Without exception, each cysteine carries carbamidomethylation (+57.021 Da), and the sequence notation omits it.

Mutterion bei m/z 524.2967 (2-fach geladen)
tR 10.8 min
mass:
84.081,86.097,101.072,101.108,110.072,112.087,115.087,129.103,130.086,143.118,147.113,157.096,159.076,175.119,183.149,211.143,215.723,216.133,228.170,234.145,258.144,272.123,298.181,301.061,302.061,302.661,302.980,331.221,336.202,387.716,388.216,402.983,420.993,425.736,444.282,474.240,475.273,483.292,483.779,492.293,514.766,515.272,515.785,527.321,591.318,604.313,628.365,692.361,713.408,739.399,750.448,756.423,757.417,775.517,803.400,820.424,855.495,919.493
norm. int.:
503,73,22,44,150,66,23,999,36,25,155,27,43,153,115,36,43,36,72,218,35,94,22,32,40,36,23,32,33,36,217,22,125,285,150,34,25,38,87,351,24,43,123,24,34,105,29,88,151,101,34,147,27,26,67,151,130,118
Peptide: KVQTM[+15.9949]PLSK
Confidence in the match: secure
PTMs: oxidation on M5 | Elemental formula: C45H82N12O14S | Calculated mass: 1046.5794 Da | Matched intensity: 57% | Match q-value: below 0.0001 | Protein: YdbS-like PH domain-containing protein (FRAAL2022, Q0RP62) | Observed mass: 1046.579 Da | Residues whose order the peaks leave open: P6-L7
Peak identities:
y1-H2O 129.103
imm(K-NH3) 84.081
y2 234.145
y1 147.113
y7 820.424
y4 444.282
y7-CH4SO 756.423
y8-CH4SO 855.495
parent-NH3++ 515.785
y8 919.493
b5 604.313
y6 692.361
imm(L/I) 86.097
b2 228.170
y7-NH3 803.400
a1 101.108
b2-NH3 211.143
b5++ 302.661
y2-H2O 216.133
y1-NH3 130.086
b7-CH4SO 750.448
y5 591.318
y6-CH4SO 628.365
y5-CH4SO 527.321
imm(Q) 101.072

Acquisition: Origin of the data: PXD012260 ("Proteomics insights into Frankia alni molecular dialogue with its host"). The sample comes from Frankia alni ACN14a. Protein cleavage by trypsin. Run on Q Exactive.